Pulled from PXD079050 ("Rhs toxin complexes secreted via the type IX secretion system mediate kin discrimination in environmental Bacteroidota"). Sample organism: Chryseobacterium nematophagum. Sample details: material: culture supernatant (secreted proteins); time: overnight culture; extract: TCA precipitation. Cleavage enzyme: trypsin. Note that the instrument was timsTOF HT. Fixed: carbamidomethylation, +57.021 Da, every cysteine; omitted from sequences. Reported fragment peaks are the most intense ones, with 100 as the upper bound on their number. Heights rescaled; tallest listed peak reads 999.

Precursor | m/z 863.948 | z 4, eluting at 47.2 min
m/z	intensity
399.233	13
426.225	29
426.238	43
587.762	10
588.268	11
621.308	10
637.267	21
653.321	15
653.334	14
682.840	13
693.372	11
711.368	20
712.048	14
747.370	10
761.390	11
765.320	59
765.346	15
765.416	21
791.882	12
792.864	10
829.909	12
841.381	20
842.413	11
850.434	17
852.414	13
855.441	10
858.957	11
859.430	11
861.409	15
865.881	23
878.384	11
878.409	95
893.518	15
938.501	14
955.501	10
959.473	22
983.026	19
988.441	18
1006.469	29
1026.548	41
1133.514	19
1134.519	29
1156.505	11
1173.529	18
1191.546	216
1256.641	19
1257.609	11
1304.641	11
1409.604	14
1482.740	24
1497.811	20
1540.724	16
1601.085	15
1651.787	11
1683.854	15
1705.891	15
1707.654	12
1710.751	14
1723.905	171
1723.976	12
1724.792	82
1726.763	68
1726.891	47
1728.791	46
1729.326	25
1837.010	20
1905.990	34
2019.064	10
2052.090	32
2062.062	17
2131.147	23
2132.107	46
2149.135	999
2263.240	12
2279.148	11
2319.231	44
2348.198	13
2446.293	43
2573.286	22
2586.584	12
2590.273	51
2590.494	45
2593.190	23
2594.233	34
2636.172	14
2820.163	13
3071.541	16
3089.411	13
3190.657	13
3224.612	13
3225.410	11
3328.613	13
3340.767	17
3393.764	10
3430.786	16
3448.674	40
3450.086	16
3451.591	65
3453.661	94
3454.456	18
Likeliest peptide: MTFQEQIQQGIPSQLPEIKPYETSINHAPK
ID confidence: 0.90
Theoretical neutral mass: 3451.7446 Da | Bonds covered: 13 of 29 | Species: Chryseobacterium nematophagum | Residues whose order the peaks leave open: M1-E5, P16-E17, I18-K19, P20-K30
What each peak is: 1256.641 -> y11, 1497.811 -> y13, 1723.905 -> y15, 1837.010 -> y16, 983.026 -> y17++, 2052.090 -> y18, 1026.548 -> y18++, 2149.135 -> y19, 2319.231 -> y21, 637.267 -> b5, 765.320 -> b6, 878.409 -> b7, 1006.469 -> b8, 1134.519 -> b9, 1191.546 -> b10, 1304.641 -> b11, 850.434 -> y8-NH3, 1705.891 -> y15-H2O, 2131.147 -> y19-H2O, 2132.107 -> y19-NH3, 988.441 -> b8-H2O, 1173.529 -> b10-H2O, 859.430 -> p-H2O++++, 1726.891 -> p++, 426.238 -> int. IPSQ